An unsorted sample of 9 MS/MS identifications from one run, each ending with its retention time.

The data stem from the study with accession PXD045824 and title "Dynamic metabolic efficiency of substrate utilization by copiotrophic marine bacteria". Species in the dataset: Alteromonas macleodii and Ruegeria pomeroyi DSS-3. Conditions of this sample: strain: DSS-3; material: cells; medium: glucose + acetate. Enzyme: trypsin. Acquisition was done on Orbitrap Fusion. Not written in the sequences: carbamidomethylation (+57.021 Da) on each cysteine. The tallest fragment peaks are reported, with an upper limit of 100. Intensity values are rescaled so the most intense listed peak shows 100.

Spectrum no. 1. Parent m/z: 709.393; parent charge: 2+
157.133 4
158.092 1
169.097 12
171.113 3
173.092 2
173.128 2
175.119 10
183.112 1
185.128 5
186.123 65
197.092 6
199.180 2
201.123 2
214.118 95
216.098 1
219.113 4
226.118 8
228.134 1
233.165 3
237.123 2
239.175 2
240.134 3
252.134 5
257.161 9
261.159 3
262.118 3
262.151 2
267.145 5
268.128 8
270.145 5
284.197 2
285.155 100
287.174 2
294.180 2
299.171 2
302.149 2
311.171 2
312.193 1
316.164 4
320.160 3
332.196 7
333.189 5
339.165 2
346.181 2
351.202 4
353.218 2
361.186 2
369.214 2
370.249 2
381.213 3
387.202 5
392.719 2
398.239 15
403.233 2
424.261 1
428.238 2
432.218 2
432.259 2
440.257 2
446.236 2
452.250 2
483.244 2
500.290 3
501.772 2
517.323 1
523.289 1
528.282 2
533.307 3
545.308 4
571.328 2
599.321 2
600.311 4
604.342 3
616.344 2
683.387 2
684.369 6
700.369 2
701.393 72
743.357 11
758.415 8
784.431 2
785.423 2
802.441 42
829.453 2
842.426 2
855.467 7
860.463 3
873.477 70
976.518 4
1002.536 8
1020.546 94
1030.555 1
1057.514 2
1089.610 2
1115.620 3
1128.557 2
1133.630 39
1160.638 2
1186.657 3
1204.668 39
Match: NVALFATPATVASR [0.99]
Marked peaks: 175.119 = y1 +R, 262.151 = y2 +S, 333.189 = y3 +A, 432.259 = y4 +V, 533.307 = y5 +T, 604.342 = y6 +A, 701.393 = y7 +P, 351.202 = y7 2+, 802.441 = y8 +T, 873.477 = y9 +A, 1020.546 = y10 +F, 1133.630 = y11 +L, 1204.668 = y12 +A, 214.118 = b2 +NV, 285.155 = b3 +A, 398.239 = b4 +L, 545.308 = b5 +F, 616.344 = b6 +A, 158.092 = y1-NH3, 316.164 = y3-NH3, 683.387 = y7-H2O, 684.369 = y7-NH3, 784.431 = y8-H2O, 392.719 = y8-H2O 2+, 855.467 = y9-H2O, 428.238 = y9-H2O 2+, 1002.536 = y10-H2O, 501.772 = y10-H2O 2+, 1115.620 = y11-H2O, 1186.657 = y12-H2O, 197.092 = b2-NH3, 267.145 = b3-H2O, 268.128 = b3-NH3, 381.213 = b4-NH3, 528.282 = b5-NH3, 599.321 = b6-NH3, 700.369 = b7-NH3, 186.123 = a2, 257.161 = a3, 157.133 = internal AL-CO, 169.097 = internal PA, 171.113 = internal VA, 173.092 = internal AT, 173.128 = internal TV-CO, 183.112 = internal TV-H2O, 185.128 = internal AL, 201.123 = internal TV, 219.113 = internal FA, 233.165 = internal LF-CO, 252.134 = internal ATP-H2O, 261.159 = internal LF, 270.145 = internal ATP, 284.197 = internal VAL, 302.149 = internal FAT-H2O, 320.160 = internal FAT, 332.196 = internal ALF, 369.214 = internal PATV, 403.233 = internal ALFA
Retention time: 87.5 min

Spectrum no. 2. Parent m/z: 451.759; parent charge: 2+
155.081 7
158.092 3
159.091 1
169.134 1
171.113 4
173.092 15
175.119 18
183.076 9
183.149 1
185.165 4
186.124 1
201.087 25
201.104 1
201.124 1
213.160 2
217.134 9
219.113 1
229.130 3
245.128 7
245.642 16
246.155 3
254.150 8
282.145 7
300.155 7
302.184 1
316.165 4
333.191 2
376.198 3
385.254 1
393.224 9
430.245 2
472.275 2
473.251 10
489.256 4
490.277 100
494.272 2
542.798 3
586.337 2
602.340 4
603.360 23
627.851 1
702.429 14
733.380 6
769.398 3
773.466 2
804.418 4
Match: EAVLPFAR [0.99]
Marked peaks: 175.119 = y1 +R, 246.155 = y2 +A, 393.224 = y3 +F, 490.277 = y4 +P, 245.642 = y4 2+, 603.360 = y5 +L, 302.184 = y5 2+, 702.429 = y6 +V, 773.466 = y7 +A, 201.087 = b2 +EA, 300.155 = b3 +V, 158.092 = y1-NH3, 229.130 = y2-NH3, 376.198 = y3-NH3, 473.251 = y4-NH3, 586.337 = y5-NH3, 183.076 = b2-H2O, 282.145 = b3-H2O, 173.092 = a2, 171.113 = internal AV, 185.165 = internal VL-CO, 213.160 = internal VL, 217.134 = internal PF-CO, 219.113 = internal FA, 245.128 = internal PF, 316.165 = internal PFA
Retention time: 78.6 min

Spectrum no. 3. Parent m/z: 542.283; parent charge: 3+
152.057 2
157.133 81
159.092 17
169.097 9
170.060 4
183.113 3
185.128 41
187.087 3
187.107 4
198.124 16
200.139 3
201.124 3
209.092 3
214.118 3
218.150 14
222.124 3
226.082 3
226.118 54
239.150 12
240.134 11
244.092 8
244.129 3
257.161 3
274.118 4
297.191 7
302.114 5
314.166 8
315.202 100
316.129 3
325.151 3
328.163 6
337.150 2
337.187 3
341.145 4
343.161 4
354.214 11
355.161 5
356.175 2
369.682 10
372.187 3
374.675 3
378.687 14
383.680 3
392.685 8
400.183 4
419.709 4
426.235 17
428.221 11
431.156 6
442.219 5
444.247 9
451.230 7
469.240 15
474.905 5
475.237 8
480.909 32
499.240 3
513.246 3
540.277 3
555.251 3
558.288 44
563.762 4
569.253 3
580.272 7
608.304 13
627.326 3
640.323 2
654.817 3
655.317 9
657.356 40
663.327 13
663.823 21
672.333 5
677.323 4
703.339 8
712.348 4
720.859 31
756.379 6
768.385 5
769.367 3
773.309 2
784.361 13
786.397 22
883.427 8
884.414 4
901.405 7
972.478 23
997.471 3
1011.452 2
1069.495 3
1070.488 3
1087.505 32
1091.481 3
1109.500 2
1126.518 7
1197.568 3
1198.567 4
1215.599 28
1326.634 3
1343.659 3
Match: LAPQKDWEVNEPAK [0.99]
Marked peaks: 218.150 = y2 +AK, 315.202 = y3 +P, 444.247 = y4 +E, 558.288 = y5 +N, 657.356 = y6 +V, 786.397 = y7 +E, 972.478 = y8 +W, 1087.505 = y9 +D, 1215.599 = y10 +K, 608.304 = y10 2+, 1343.659 = y11 +Q, 672.333 = y11 2+, 720.859 = y12 2+ +P, 480.909 = y12 3+, 756.379 = y13 2+ +A, 185.128 = b2 +LA, 200.139 = y2-H2O, 201.124 = y2-NH3, 297.191 = y3-H2O, 426.235 = y4-H2O, 540.277 = y5-H2O, 640.323 = y6-NH3, 768.385 = y7-H2O, 769.367 = y7-NH3, 1069.495 = y9-H2O, 1070.488 = y9-NH3, 1198.567 = y10-NH3, 1326.634 = y11-NH3, 663.327 = y11-H2O 2+, 663.823 = y11-NH3 2+, 712.348 = y12-NH3 2+, 157.133 = a2, 169.097 = internal AP, 198.124 = internal PQ-CO, 214.118 = internal VN, 226.082 = internal NE-H2O, 226.118 = internal PQ, 244.092 = internal NE, 244.129 = internal KD, 257.161 = internal QK, 274.118 = internal DW-CO, 302.114 = internal DW, 316.129 = internal WE, 325.151 = internal EVN-H2O, 341.145 = internal NEP, 343.161 = internal EVN, 354.214 = internal PQK, 372.187 = internal QKD, 431.156 = internal DWE, 469.240 = internal PQKD, 655.317 = internal PQKDW, 784.361 = internal PQKDWE, 159.092 = immonium W
Retention time: 58.7 min

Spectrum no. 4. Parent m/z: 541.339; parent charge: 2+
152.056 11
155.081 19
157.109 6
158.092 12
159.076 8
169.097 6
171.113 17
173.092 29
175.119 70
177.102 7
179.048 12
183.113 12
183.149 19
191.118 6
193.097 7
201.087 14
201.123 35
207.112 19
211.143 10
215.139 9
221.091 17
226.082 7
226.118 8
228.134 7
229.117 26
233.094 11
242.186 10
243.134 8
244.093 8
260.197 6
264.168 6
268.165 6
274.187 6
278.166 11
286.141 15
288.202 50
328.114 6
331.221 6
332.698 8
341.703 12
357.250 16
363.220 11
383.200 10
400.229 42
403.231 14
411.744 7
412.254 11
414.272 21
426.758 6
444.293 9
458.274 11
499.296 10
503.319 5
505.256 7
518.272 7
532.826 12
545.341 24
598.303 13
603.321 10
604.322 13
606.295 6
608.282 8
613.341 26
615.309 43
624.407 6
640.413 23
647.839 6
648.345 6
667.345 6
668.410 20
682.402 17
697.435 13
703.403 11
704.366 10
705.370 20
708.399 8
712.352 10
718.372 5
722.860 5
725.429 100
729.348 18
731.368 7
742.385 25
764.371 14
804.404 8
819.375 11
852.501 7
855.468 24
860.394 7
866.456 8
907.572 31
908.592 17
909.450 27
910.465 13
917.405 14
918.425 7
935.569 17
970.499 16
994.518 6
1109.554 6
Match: RLTSPLGPLK [0.99]
Marked peaks: 260.197 = y2 +LK, 357.250 = y3 +P, 414.272 = y4 +G, 624.407 = y6 +PL, 458.274 = b4, 278.166 = b5 2+ +P, 668.410 = b6 +L, 725.429 = b7 +G, 363.220 = b7 2+, 411.744 = b8 2+ +P, 935.569 = b9 +L, 242.186 = y2-H2O, 708.399 = b7-NH3, 403.231 = b8-NH3 2+, 640.413 = a6, 697.435 = a7, 907.572 = a9, 532.826 = precursor-NH3 2+
Likely interfering peptide: DLGLHTVAVR, 2+, precursor 540.81. Ions: 175.119 = y1, 229.117 = b2, 274.187 = y2, 286.141 = b3, 444.293 = y4, 545.341 = y5, 682.402 = y6, 852.501 = y8
Retention time: 63.9 min

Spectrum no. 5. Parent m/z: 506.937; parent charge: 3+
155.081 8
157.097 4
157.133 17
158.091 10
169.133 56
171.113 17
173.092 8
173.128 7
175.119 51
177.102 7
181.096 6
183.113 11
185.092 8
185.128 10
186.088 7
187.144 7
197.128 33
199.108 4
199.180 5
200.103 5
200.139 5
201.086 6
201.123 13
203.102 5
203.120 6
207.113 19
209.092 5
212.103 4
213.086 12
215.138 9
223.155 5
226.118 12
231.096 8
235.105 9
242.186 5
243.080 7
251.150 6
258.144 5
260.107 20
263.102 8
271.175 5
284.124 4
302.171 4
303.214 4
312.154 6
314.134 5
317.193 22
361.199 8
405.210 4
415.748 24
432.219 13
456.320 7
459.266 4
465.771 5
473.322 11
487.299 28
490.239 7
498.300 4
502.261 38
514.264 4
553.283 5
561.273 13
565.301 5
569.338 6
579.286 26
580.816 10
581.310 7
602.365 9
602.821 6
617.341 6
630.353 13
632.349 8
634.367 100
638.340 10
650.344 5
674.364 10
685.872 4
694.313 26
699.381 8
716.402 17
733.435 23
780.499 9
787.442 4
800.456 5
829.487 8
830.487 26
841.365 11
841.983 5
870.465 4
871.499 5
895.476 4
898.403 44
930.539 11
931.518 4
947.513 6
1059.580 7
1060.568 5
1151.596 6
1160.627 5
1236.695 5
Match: MQVTETLNEGLKR [0.99]
Marked peaks: 175.119 = y1 +R, 303.214 = y2 +K, 473.322 = y4 +GL, 602.365 = y5 +E, 716.402 = y6 +N, 829.487 = y7 +L, 930.539 = y8 +T, 465.771 = y8 2+, 1059.580 = y9 +E, 1160.627 = y10 +T, 580.816 = y10 2+, 630.353 = y11 2+ +V, 260.107 = b2 +MQ, 158.091 = y1-NH3, 200.139 = y3-NH3 2+, 699.381 = y6-NH3, 685.872 = y12-NH3 2+, 243.080 = b2-NH3
Likely interfering peptide: IGFDFDAAR, 2+, precursor 506.25. Ions: 171.113 = b2, 317.193 = y3, 432.219 = y4, 579.286 = y5, 694.313 = y6, 898.403 = y8
Retention time: 87.5 min

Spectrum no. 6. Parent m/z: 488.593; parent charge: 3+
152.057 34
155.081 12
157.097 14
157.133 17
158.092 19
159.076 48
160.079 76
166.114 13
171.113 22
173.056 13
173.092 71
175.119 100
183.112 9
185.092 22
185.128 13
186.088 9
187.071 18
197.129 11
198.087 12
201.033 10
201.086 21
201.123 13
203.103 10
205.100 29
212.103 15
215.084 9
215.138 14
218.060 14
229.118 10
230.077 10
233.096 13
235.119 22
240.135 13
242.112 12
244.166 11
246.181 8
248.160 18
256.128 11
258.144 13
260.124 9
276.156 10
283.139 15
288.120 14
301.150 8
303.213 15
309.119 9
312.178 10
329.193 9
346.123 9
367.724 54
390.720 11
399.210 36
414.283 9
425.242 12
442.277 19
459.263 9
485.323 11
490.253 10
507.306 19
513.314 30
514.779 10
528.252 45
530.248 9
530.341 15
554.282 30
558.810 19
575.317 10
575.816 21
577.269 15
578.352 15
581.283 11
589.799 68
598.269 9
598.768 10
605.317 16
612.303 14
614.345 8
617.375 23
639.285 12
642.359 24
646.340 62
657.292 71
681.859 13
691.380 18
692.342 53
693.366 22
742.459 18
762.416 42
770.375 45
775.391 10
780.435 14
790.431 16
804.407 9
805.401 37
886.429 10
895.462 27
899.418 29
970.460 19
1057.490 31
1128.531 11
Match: TALAEEDAGFRKR [0.99]
Marked peaks: 175.119 = y1 +R, 303.213 = y2 +K, 367.724 = y6 2+, 425.242 = y7 2+ +D, 554.282 = y9 2+ +EE, 589.799 = y10 2+ +A, 646.340 = y11 2+ +L, 681.859 = y12 2+ +A, 173.092 = b2 +TA, 581.283 = b11 2+, 158.092 = y1-NH3, 155.081 = b2-H2O
Likely interfering peptide: MTTASAEIEESHR, 3+, precursor 487.89. Ions: 233.096 = b2, 312.178 = y2, 399.210 = y3, 528.252 = y4, 657.292 = y5, 770.375 = y6, 899.418 = y7, 970.460 = y8, 1057.490 = y9, 1128.531 = y10
Retention time: 44.1 min

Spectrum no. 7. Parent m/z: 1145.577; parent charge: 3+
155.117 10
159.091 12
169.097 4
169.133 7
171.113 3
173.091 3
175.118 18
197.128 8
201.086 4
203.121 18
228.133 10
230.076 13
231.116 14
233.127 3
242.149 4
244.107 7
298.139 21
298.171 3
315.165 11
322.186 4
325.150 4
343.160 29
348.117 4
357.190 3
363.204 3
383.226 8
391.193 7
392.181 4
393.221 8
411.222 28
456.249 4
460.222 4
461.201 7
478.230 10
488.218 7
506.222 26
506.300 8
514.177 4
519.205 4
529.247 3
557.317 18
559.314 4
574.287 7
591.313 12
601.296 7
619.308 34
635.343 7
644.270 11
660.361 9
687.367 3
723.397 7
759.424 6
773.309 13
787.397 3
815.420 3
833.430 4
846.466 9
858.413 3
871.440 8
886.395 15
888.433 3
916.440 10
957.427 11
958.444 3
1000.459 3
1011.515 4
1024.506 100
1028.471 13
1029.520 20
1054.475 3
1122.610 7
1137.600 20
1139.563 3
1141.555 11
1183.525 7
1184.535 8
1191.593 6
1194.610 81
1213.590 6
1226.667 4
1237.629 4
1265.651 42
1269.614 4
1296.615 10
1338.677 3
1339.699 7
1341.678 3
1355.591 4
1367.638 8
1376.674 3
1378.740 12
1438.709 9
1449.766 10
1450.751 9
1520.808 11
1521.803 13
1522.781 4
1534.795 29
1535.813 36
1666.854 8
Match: DGGLYLPAEIPVM[+15.9949]GQDEIAALAGLPYEEIAFR [0.99]
Marked peaks: 175.118 = y1 +R, 322.186 = y2 +F, 393.221 = y3 +A, 635.343 = y5 +EI, 1024.506 = y8 +PYE, 1137.600 = y9 +L, 1194.610 = y10 +G, 1265.651 = y11 +A, 1378.740 = y12 +L, 1449.766 = y13 +A, 1520.808 = y14 +A, 230.076 = b3 +DGG, 343.160 = b4 +L, 506.222 = b5 +Y, 619.308 = b6 +L, 787.397 = b8 +PA, 916.440 = b9 +E, 1029.520 = b10 +I, 325.150 = b4-H2O, 488.218 = b5-H2O, 601.296 = b6-H2O, 1011.515 = b10-H2O, 315.165 = a4, 478.230 = a5, 591.313 = a6, 1139.563 = precursor-H2O 3+, 169.097 = internal PA, 169.133 = internal PV-CO, 171.113 = internal GL, 197.128 = internal PV, 201.086 = internal AE, 228.133 = internal GGL, 242.149 = internal LAG, 298.139 = internal PAE, 391.193 = internal GGLY, 411.222 = internal LPAE, 519.205 = internal PYEE, 644.270 = internal PVM[+15.9949]GQD, 1521.803 = y14 13C
Likely interfering peptide: ATSTFGNENGLVYGLGLAMPVTDYLSVSGEVLR, 3+, precursor 1144.24. Ions: 173.091 = b2, 660.361 = y6, 846.466 = y8, 1122.610 = y10, 1338.677 = y12, 1534.795 = y14
Retention time: 144.9 min

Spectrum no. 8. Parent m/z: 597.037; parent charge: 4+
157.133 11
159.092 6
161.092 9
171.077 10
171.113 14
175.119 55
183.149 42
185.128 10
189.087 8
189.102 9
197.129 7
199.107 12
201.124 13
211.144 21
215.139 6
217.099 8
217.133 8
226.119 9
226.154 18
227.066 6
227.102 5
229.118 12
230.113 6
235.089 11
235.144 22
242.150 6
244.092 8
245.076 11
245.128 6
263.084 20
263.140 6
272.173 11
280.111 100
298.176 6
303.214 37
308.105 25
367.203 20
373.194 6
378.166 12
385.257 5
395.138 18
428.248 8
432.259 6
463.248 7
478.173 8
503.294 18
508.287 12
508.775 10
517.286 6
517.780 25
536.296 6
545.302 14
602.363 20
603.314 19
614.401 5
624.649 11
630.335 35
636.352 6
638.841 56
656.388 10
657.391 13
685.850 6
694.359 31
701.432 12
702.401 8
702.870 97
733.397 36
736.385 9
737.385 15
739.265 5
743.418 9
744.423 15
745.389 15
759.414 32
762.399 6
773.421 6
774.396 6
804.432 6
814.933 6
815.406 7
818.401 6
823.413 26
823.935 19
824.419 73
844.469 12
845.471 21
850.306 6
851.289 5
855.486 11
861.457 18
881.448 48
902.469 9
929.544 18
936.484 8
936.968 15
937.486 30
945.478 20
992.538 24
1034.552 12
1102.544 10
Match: CFSTQDEIQAFREAAQAEKR [0.99]
Marked peaks: 175.119 = y1 +R, 303.214 = y2 +K, 432.259 = y3 +E, 503.294 = y4 +A, 773.421 = y7 +AAQ, 902.469 = y8 +E, 638.841 = y11 2+ +AFR, 702.870 = y12 2+ +Q, 759.414 = y13 2+ +I, 823.935 = y14 2+ +E, 881.448 = y15 2+ +D, 945.478 = y16 2+ +Q, 308.105 = b2 +CF, 395.138 = b3 +S, 739.265 = b6 +TQD, 694.359 = y12-NH3 2+, 814.933 = y14-H2O 2+, 936.968 = y16-NH3 2+, 478.173 = b4-H2O, 850.306 = b7-H2O, 851.289 = b7-NH3, 280.111 = a2, 161.092 = internal ST-CO, 171.077 = internal ST-H2O, 189.087 = internal ST, 227.066 = internal DE-H2O, 230.113 = internal TQ, 242.150 = internal IQ, 244.092 = internal QD, 245.076 = internal DE
Retention time: 92.9 min

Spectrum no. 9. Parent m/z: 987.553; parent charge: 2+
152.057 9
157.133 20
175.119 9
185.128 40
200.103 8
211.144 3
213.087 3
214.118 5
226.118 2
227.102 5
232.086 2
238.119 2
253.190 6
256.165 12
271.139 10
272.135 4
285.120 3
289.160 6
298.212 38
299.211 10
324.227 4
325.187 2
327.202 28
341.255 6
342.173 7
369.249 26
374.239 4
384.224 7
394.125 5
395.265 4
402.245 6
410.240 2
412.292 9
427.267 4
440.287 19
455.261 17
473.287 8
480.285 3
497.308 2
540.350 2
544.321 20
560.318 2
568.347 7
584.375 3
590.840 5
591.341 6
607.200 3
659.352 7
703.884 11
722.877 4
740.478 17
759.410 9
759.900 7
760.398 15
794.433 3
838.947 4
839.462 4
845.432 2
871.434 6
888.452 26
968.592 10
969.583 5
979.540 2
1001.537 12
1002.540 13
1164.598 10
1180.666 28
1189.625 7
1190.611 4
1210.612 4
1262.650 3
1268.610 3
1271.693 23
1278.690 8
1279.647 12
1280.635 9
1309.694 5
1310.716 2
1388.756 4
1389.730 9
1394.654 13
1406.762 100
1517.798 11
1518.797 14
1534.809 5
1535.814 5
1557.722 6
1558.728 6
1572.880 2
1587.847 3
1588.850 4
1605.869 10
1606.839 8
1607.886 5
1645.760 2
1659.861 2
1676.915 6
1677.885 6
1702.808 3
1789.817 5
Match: ALIAAQPEPDIDRPINLK [0.99]
Marked peaks: 374.239 = y3 +NLK, 584.375 = y5 +PI, 740.478 = y6 +R, 968.592 = y8 +ID, 1180.666 = y10 +PD, 590.840 = y10 2+, 1309.694 = y11 +E, 1406.762 = y12 +P, 703.884 = y12 2+, 1534.809 = y13 +Q, 1605.869 = y14 +A, 1676.915 = y15 +A, 838.947 = y15 2+, 185.128 = b2 +AL, 298.212 = b3 +I, 369.249 = b4 +A, 440.287 = b5 +A, 568.347 = b6 +Q, 794.433 = b8 +PE, 1388.756 = y12-H2O, 1389.730 = y12-NH3, 1517.798 = y13-NH3, 759.410 = y13-NH3 2+, 1587.847 = y14-H2O, 1588.850 = y14-NH3, 1659.861 = y15-NH3, 157.133 = a2, 341.255 = a4, 412.292 = a5, 540.350 = a6, 200.103 = internal AQ, 211.144 = internal PI, 213.087 = internal PD, 226.118 = internal QP, 227.102 = internal PE, 256.165 = internal IAA, 271.139 = internal AAQ, 272.135 = internal DR, 325.187 = internal PIN, 384.224 = internal IAAQ, 591.341 = y10 2+ 13C, 1518.797 = y13-NH3 13C, 1535.814 = y13 13C
Likely interfering peptide: ALSGSYDDYIQTDAAINR, 2+, precursor 986.96. Ions: 175.119 = y1, 289.160 = y2, 402.245 = y3, 544.321 = y5, 760.398 = y7, 888.452 = y8, 1001.537 = y9, 1164.598 = y10, 1394.654 = y12, 1557.722 = y13
Retention time: 85.8 min